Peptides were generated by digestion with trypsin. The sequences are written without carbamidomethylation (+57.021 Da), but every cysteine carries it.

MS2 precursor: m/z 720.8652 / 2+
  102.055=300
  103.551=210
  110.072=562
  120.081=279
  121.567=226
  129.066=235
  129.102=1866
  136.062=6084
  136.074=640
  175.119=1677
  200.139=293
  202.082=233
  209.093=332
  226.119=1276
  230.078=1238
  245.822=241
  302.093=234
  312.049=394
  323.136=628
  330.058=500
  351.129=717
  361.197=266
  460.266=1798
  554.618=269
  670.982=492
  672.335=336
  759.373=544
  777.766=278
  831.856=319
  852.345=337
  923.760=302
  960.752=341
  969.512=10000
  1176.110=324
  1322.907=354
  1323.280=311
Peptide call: NDNKPLSPDVWR
Estimated confidence: near certain
Modifications: none
Molecular formula: C63H97N19O20
Monoisotopic mass: 1439.7157 Da
Error: +0.1 ppm
Share of listed intensity explained: 46%
Bond coverage: 6 of 11
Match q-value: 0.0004
Matched peaks:
175.12: y1
361.20: y2
460.27: y3
759.37: y6
969.51: y8
230.08: b2
202.08: a2